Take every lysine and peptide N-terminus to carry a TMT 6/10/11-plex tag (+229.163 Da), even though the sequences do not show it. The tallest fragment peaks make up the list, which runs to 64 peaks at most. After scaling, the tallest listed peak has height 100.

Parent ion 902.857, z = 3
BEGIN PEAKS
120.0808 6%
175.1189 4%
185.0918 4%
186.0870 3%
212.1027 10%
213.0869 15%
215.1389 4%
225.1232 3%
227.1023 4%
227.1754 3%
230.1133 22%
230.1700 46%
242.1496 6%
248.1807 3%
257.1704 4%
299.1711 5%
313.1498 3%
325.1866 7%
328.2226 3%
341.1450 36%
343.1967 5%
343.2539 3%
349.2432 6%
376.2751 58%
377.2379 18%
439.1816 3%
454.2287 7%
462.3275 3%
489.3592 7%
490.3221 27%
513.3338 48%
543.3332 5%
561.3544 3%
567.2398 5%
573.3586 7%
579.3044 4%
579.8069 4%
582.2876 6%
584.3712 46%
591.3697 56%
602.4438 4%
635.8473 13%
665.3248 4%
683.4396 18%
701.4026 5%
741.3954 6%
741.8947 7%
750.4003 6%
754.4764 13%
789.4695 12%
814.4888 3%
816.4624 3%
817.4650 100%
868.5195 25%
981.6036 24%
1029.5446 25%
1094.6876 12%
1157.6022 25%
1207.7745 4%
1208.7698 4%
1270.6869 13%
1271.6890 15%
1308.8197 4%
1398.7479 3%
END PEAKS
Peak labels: 376.2751 (y1 +K); 513.3338 (y2 +H); 257.1704 (y2(2+)); 584.3712 (y3 +A); 683.4396 (y4 +V); 754.4764 (y5 +A); 868.5195 (y6 +N); 981.6036 (y7 +I); 1094.6876 (y8 +I); 1207.7745 (y9 +L); 1308.8197 (y10 +T); 377.2379 (b1 +F); 490.3221 (b2 +I); 591.3697 (b3 +T); 817.4650 (b5 +PE); 1029.5446 (b7 +PD); 1157.6022 (b8 +Q); 1270.6869 (b9 +L); 1398.7479 (b10 +Q); 573.3586 (b3-H2O); 349.2432 (a1); 462.3275 (a2); 789.4695 (a5); 185.0918 (int. PD-CO); 186.0870 (int. NA); 212.1027 (int. QT-H2O); 213.0869 (int. PD); 215.1389 (int. IT); 227.1023 (int. PE); 227.1754 (int. LI); 230.1133 (int. QT); 242.1496 (int. QL); 299.1711 (int. INA); 325.1866 (int. LQT-H2O); 328.2226 (int. TLI); 341.1450 (int. PDQ); 343.1967 (int. LQT); 439.1816 (int. PEPD); 454.2287 (int. PDQL); 567.2398 (int. PEPDQ); 582.2876 (int. PDQLQ); 120.0808 (immonium F); 230.1700 (cleaved tag); 1208.7698 (y9 13C); 1271.6890 (b9 13C)
Sequence: FITPEPDQLQTLIINAVAHK (confidence 0.99)
Mods: only the fixed ones; Chemical formula: C119[13C]8H206N28[15N]2O34; Theoretical neutral mass: 2705.5522 Da; Matched intensity: 89%; Cleavages seen: 17 of 19; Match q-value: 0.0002; Observed mass: 2705.549 Da; Order not shown by the fragments: P4-E5, P6-D7

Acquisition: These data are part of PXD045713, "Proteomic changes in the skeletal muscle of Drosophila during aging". Sample organism: Drosophila melanogaster. Digestion: trypsin. The peptide ions were fragmented by HCD; the mass spectrometer was Orbitrap Fusion.